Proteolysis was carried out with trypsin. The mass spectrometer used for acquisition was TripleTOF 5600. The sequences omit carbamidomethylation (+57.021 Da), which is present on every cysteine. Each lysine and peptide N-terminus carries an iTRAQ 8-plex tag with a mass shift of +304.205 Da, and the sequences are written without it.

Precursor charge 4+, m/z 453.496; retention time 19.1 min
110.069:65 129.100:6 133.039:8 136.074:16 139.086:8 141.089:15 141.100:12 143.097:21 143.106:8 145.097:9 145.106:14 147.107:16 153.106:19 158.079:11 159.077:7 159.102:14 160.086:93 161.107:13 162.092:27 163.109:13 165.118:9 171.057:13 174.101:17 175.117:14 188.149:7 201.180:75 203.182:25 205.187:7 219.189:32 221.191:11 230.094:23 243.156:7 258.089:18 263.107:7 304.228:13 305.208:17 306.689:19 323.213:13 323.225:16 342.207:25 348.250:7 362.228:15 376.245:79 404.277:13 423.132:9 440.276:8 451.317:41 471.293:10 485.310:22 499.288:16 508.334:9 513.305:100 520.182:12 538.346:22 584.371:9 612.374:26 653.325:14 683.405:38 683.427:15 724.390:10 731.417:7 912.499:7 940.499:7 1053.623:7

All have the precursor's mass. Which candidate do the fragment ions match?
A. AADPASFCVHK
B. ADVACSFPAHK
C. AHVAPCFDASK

Final answer: C, AHVAPCFDASK.

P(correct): 0.99
What each peak is:
  110.069 imm H
  305.208 cleaved tag
  306.689 b3 2+
  342.207 b4 2+
  348.250 a1
  376.245 b1
  423.132 int. CFD
  451.317 y1
  485.310 a2
  513.305 b2
  520.182 int. PCFD
  538.346 y2
  584.371 a3
  612.374 b3
  683.405 b4
  912.499 a6
  940.499 b6